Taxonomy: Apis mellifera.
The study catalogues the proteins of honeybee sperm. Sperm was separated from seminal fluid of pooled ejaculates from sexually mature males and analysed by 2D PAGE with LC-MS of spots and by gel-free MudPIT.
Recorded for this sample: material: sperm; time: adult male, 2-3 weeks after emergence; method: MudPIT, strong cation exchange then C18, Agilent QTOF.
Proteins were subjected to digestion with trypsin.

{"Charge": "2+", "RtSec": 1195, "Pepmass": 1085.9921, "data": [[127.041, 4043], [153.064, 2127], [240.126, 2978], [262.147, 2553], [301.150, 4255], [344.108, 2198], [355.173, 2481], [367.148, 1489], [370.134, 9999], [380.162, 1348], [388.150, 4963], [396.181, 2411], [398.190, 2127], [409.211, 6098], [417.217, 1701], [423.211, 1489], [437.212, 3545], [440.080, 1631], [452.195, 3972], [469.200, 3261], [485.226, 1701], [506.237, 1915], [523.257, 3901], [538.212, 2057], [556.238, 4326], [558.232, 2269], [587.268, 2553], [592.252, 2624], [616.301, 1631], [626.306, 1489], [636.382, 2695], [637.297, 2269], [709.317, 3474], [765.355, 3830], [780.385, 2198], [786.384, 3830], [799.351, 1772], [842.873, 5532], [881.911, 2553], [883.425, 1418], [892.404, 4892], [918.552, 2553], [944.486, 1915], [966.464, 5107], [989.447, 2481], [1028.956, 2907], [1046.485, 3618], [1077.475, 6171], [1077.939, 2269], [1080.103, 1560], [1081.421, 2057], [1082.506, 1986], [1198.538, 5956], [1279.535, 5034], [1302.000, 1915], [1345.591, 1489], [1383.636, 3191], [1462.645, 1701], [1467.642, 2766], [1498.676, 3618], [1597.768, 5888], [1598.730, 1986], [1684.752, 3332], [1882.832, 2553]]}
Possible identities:
* DGNTVSVDSSKDWAWNFSR [confident]
Precursor error: -0.9 ppm
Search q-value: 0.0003
From protein: Citrate synthase (410059, A0A7M7R5Z7)
Neutral mass: 2169.970 Da
Order not fixed by the main ion series: D1-T4, S9-D12, S18-R19
What each peak is:
262.15 → y2
409.21 → y3
523.26 → y4
709.32 → y5
780.39 → y6
966.46 → y7
1383.64 → y11
1498.68 → y12
1597.77 → y13
799.35 → y13^2+
1684.75 → y14
842.87 → y14^2+
892.40 → y15^2+
388.15 → b4
1462.65 → b14
881.91 → b16^2+
506.24 → y4-NH3
1279.54 → y10-NH3
883.43 → y15-H2O^2+
370.13 → b4-H2O
469.20 → b5-H2O
556.24 → b6-H2O
1077.48 → p-NH3^2+